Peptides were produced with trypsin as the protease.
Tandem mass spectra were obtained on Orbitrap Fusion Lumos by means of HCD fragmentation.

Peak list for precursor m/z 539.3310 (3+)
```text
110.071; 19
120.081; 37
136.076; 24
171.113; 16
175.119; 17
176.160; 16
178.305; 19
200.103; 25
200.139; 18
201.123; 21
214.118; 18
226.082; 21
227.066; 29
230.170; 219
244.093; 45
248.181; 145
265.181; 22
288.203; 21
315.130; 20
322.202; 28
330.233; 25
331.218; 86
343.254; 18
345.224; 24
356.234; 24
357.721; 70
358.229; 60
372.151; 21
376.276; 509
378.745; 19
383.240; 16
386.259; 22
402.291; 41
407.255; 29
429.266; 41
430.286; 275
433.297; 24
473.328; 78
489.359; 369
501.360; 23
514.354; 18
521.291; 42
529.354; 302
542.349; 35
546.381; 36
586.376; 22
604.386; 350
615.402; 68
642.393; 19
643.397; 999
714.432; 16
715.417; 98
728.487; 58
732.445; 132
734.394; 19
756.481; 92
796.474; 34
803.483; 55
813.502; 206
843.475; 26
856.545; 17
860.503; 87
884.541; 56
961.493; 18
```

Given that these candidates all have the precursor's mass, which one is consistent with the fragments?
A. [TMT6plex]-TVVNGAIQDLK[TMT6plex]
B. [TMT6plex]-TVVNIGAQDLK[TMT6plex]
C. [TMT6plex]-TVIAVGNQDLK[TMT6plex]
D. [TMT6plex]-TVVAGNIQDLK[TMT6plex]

[TMT6plex]-TVVNIGAQDLK[TMT6plex], choice B. Matched ions (b and y): 9 for A, 13 for B, 8 for C and 9 for D.

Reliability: very high, 99%
Peak assignments: 171.113 [IG internal] | 200.103 [AQ internal] | 214.118 [VN internal] | 230.170 [intact tag] | 244.093 [QD internal] | 315.130 [AQD internal] | 331.218 [b1+] | 357.721 [y4-H2O++] | 372.151 [GAQD internal] | 376.276 [y1+] | 402.291 [a2+] | 430.286 [b2+] | 489.359 [y2+] | 501.360 [a3+] | 529.354 [b3+] | 586.376 [y3-H2O+] | 604.386 [y3+] | 615.402 [a4+] | 643.397 [b4+] | 714.432 [y4-H2O+] | 715.417 [y4-NH3+] | 728.487 [a5+] | 732.445 [y4+] | 756.481 [b5+] | 796.474 [b6-NH3+] | 803.483 [y5+] | 813.502 [b6+] | 843.475 [y6-NH3+] | 856.545 [a7+] | 860.503 [y6+] | 884.541 [b7+]